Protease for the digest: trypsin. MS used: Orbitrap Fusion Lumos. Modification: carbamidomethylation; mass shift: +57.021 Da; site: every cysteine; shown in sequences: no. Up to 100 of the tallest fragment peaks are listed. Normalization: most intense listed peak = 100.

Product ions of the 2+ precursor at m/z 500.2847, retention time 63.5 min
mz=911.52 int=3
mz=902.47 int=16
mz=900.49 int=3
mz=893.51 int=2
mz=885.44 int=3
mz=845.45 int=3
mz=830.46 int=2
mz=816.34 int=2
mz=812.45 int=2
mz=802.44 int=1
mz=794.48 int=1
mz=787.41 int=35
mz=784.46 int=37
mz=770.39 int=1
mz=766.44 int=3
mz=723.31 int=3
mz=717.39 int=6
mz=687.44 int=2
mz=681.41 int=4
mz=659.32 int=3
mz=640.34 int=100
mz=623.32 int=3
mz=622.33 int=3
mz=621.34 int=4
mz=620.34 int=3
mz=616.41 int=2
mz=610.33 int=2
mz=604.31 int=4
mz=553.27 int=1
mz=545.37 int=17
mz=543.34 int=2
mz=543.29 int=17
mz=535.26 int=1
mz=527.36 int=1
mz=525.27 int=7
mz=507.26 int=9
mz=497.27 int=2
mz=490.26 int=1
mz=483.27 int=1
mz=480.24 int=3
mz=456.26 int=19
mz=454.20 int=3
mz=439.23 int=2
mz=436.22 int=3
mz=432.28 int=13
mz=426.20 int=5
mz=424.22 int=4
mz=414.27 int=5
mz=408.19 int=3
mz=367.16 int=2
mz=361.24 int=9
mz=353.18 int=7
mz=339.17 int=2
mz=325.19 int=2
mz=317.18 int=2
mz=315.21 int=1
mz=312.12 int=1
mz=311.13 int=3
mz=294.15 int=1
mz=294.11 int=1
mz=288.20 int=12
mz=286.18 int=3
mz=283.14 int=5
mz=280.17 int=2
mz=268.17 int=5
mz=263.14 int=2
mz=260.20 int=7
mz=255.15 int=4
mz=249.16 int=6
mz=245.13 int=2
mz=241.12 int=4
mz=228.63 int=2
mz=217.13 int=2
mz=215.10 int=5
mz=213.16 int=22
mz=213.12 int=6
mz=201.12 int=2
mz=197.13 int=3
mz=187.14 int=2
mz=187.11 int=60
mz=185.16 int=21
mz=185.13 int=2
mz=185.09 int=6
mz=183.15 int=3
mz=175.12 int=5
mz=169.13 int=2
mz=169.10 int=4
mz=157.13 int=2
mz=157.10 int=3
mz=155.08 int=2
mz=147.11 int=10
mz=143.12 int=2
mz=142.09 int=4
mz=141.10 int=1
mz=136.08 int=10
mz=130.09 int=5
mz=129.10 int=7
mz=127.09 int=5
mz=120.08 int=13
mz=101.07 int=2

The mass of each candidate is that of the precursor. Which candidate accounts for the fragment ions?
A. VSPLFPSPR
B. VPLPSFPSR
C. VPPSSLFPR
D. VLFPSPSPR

D, i.e. VLFPSPSPR. Matched b and y ions: 5 for A, 3 for B, 3 for C and 8 for D.

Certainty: very high
Fragment annotation: 175.12 = y1 | 456.26 = y4 | 228.63 = y4^2+ | 543.29 = y5 | 640.34 = y6 | 787.41 = y7 | 900.49 = y8 | 213.16 = b2 | 255.15 = y2-17 | 439.23 = y4-17 | 263.14 = y5-18^2+ | 622.33 = y6-18 | 623.32 = y6-17 | 770.39 = y7-17 | 185.16 = a2 | 120.08 = imm F